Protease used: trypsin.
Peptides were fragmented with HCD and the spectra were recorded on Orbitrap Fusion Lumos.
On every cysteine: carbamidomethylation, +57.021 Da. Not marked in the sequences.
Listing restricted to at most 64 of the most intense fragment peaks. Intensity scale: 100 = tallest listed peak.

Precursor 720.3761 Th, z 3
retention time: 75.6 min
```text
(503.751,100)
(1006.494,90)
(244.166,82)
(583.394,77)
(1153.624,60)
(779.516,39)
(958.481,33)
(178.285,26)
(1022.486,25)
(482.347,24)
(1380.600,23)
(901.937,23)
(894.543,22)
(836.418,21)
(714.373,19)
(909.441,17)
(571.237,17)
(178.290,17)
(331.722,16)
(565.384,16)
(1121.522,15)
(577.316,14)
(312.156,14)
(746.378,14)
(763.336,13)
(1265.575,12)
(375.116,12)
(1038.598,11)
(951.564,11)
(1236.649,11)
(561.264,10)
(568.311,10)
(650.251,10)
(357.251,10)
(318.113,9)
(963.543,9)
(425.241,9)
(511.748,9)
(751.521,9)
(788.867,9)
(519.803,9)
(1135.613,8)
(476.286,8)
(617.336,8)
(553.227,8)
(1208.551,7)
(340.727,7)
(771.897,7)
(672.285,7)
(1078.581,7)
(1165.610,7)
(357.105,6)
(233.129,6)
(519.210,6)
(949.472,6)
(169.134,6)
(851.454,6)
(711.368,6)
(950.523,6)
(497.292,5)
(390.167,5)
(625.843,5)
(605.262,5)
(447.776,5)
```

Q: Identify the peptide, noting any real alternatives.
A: RLVITPVDGSDPYEEMIPK
P(correct): 99%

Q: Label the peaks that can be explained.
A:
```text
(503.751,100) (y8++)
(1006.494,90) (y8)
(244.166,82) (y2)
(583.394,77) (b5)
(1153.624,60) (b11)
(779.516,39) (b7)
(958.481,33) (b17++)
(178.285,26) (?)
(1022.486,25) (?)
(482.347,24) (b4)
(1380.600,23) (y12)
(901.937,23) (b16++)
(894.543,22) (b8)
(836.418,21) (b15++)
(714.373,19) (parent-H2O+++)
(909.441,17) (y7)
(571.237,17) (internal PVDGSD)
(178.290,17) (?)
(331.722,16) (b6-H2O++)
(565.384,16) (b5-H2O)
(1121.522,15) (y9)
(577.316,14) (b11++)
(312.156,14) (internal PVD)
(746.378,14) (y6)
(763.336,13) (internal PYEEMI)
(1265.575,12) (y11)
(375.116,12) (internal DGSD)
(1038.598,11) (b10)
(951.564,11) (b9)
(1236.649,11) (?)
(561.264,10) (y9++)
(568.311,10) (b11-H2O++)
(650.251,10) (internal PYEEM)
(357.251,10) (y3)
(318.113,9) (?)
(963.543,9) (?)
(425.241,9) (?)
(511.748,9) (?)
(751.521,9) (a7)
(788.867,9) (y14++)
(519.803,9) (b10++)
(1135.613,8) (b11-H2O)
(476.286,8) (b9++)
(617.336,8) (y5)
(553.227,8) (?)
(1208.551,7) (y10)
(340.727,7) (b6++)
(771.897,7) (b14++)
(672.285,7) (?)
(1078.581,7) (?)
(1165.610,7) (?)
(357.105,6) (?)
(233.129,6) (?)
(519.210,6) (internal PYEE)
(949.472,6) (b17-H2O++)
(169.134,6) (?)
(851.454,6) (?)
(711.368,6) (?)
(950.523,6) (?)
(497.292,5) (?)
(390.167,5) (internal PYE)
(625.843,5) (b12++)
(605.262,5) (?)
(447.776,5) (b8++)
```

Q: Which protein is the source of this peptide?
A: DNA-directed RNA polymerase subunit beta' (rpoC, P0A8T8), residues 1174 to 1192.

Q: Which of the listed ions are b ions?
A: b4, b5, b6, b7, b8, b9, b10, b11, b12, b14, b15, b16 and b17.

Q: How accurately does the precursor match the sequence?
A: Theoretical m/z = 720.3733, thus error = +3.9 ppm.

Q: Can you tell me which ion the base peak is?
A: The identity of the m/z 503.751 peak is y8++: the last 8 residues (PYEEMIPK), charge 2+.